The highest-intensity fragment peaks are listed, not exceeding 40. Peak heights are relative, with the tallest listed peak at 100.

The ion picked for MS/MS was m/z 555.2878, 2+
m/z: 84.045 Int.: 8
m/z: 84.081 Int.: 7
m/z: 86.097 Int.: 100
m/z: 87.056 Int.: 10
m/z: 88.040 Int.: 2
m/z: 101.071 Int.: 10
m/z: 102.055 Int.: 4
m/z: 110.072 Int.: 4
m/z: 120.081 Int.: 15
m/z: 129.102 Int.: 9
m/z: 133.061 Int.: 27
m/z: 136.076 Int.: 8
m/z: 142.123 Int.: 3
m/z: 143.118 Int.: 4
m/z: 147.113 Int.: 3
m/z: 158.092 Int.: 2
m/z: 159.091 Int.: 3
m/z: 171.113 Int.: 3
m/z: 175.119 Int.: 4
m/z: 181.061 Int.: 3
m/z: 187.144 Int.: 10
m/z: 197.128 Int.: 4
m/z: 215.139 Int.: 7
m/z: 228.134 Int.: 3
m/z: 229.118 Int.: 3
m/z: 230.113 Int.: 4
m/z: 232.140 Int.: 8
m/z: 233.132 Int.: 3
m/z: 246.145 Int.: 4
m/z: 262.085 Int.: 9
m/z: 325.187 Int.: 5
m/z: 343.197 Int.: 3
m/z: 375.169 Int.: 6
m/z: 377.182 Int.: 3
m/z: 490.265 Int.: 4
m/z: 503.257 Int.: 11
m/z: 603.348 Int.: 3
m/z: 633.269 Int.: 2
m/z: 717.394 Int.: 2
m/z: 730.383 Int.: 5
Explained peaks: Q-NH3 immonium at 84.045, L/I immonium at 86.097, N immonium at 87.056, Q immonium at 101.071, F immonium at 120.081, y1 at 133.061, a2 at 187.144, b2-H2O at 197.128, b2 at 215.139, y2-H2O at 228.134, y2-NH3 at 229.118, int TQ at 230.113, y2 at 246.145, int NM(ox) at 262.085, b3-H2O at 325.187, b3 at 343.197, y3-H2O at 375.169, int TQF at 377.182, b4 at 490.265, int QFLN at 503.257, b5 at 603.348, b6 at 717.394
Leading candidate: ITQFLNM(ox)LN (confident, 99%)
Elemental formula: C49H80N12O15S; Precursor error: +2.1 ppm; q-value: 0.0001; Species: Roseburia intestinalis; Observed mass: 1108.561 Da

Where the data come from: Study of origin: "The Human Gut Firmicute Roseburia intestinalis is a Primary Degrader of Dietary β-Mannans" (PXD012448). Sample organism: Roseburia intestinalis L1-82. Sample conditions: strain: L1-82; genome: PRJNA30005; medium: YCFA with 0.5% glucose; time: mid-exponential phase. Proteins were digested with trypsin. Mass spectrometer: Q Exactive. Fragmentation method: HCD.